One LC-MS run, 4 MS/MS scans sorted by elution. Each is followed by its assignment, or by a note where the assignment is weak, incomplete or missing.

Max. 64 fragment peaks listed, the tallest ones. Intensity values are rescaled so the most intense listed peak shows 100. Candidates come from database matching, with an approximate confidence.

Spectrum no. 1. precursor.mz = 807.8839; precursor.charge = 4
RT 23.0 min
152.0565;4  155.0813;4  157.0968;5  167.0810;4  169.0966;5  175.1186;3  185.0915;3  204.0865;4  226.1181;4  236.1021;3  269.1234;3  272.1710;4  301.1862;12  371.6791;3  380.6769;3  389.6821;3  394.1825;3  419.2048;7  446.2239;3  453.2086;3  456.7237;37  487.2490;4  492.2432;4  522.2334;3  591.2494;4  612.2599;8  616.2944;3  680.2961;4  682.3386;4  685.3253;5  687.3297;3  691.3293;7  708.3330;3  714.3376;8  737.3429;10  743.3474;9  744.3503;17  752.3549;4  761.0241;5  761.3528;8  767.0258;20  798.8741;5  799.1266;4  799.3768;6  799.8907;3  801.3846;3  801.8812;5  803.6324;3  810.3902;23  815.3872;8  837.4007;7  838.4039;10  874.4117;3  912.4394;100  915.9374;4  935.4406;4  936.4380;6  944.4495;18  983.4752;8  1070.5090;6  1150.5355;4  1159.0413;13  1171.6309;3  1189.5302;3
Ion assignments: 301.19 y3; 487.25 y5; 616.29 y6; 687.33 y7; 744.35 y8; 815.39 y9; 912.44 y10; 456.72 y10++; 983.48 y11; 492.24 y11++; 1070.51 y12; 394.18 b3; 389.68 b6++; 446.22 b7++; 810.39 b14++; 915.94 b17++; 944.45 b18++; 691.33 b20+++; 1159.04 b23++; 380.68 b6-H2O++; 874.41 b7-NH3; 1189.53 b10-NH3; 801.38 b14-H2O++; 801.88 b14-NH3++; 935.44 b18-H2O++; 1150.54 b23-NH3++; 803.63 prec-NH3++++; 155.08 internal PG; 157.10 internal PS-CO; 167.08 internal PS-H2O; 169.10 internal AP; 185.09 internal PS; 226.12 internal PAG; 269.12 internal PGGG; 453.21 internal PGGGPS
Likeliest peptide: QQHQQQLAEDAKDVPGGGPSSSAPAGAEADGPK (0.99)
Calculated monoisotopic mass: 3227.5079 Da; Share of listed intensity explained: 67%

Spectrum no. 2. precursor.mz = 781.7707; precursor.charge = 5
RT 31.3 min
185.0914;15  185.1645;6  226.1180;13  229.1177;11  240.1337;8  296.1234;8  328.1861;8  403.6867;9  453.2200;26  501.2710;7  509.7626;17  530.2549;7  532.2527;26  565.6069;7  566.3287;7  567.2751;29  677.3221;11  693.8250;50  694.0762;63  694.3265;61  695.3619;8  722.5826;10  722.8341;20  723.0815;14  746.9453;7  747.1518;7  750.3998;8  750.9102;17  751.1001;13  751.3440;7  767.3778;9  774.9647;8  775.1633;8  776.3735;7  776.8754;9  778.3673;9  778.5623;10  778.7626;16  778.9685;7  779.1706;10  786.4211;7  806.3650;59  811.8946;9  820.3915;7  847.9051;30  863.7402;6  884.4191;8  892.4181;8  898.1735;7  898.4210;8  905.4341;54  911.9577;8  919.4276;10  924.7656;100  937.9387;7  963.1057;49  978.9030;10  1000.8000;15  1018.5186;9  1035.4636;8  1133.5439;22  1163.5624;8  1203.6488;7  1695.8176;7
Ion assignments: 532.25 y5; 847.91 y15++; 565.61 y15+++; 911.96 y16++; 820.39 y21+++; 892.42 y23+++; 924.77 y24+++; 963.11 y25+++; 1000.80 y26+++; 530.25 b5; 677.32 b6; 806.37 b7; 403.69 b7++; 905.43 b8; 453.22 b8++; 1018.52 b9; 509.76 b9++; 1133.54 b10; 567.28 b10++; 226.12 b2-NH3; 778.37 prec-NH3^5; 185.09 internal PS; 229.12 internal EV; 328.19 internal VLD; 778.56 prec-NH3^5 M+1; 778.76 prec-NH3^5 M+2; 778.97 prec-NH3^5 M+3
Likeliest peptide: KNADTFEVLDPSEC[Carbamidomethyl]SFLEKPPSQQSC[Carbamidomethyl]HLKPC[Carbamidomethyl]GAK (0.90)
Calculated monoisotopic mass: 3903.8230 Da; Share of listed intensity explained: 55%

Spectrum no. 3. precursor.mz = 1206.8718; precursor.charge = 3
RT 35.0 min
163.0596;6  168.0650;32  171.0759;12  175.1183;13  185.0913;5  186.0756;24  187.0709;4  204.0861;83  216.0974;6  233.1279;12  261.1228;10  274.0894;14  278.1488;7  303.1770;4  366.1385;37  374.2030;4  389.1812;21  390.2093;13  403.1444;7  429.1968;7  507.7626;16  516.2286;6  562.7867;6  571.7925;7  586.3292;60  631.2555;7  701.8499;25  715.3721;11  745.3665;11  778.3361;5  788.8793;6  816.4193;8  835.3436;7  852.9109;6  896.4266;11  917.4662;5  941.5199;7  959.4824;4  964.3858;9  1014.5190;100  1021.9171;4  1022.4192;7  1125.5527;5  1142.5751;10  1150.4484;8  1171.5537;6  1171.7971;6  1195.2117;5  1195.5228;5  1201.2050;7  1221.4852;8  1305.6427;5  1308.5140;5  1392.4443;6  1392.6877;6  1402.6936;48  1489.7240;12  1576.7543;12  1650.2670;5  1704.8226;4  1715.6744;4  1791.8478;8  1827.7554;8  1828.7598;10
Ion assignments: 175.12 y1; 303.18 y2; 390.21 y3; 586.33 y5; 715.37 y6; 816.42 y7; 917.47 y8; 1014.52 y9; 507.76 y9++; 1142.58 y10; 571.79 y10++; 1305.64 y11; 1402.69 y12; 701.85 y12++; 1489.72 y13; 745.37 y13++; 1576.75 y14; 788.88 y14++; 1704.82 y16; 852.91 y16++; 1791.85 y17; 896.43 y17++; 403.14 b4; 516.23 b5; 631.26 b6; 835.34 b8; 964.39 b9; 1150.45 b11; 1221.49 b12; 1308.51 b13; 1827.76 b18; 1125.55 y10-NH3; 562.79 y10-H2O++; 185.09 internal SP; 187.07 internal GE; 216.10 internal SQ; 233.13 internal PY-CO; 261.12 internal PY; 389.18 internal PYQ; 429.20 internal GEEL; 1828.76 b18 M+1
Likeliest peptide: SGEELDGFEGEASSTSMISGASSPYQPTTEPVSQR (0.99)
Calculated monoisotopic mass: 3617.5951 Da; Share of listed intensity explained: 65%

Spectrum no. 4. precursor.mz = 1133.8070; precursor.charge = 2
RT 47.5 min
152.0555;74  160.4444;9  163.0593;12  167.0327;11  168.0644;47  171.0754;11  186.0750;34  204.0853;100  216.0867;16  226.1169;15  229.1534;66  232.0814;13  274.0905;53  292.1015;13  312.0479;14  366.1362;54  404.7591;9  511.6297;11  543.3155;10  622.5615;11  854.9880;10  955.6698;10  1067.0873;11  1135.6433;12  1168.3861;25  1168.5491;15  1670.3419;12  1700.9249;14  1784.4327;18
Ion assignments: no assignments
Likeliest peptide: not identified

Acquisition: Tissue samples come in paired C and N pieces from nine donors (G2–G10), possibly cancer and adjacent normal tissue. Plasma and RB samples were processed in triplicate with additional pretreatment variants (SMSC, RPR). For digestion, trypsin was used. How were the ions fragmented? By HCD.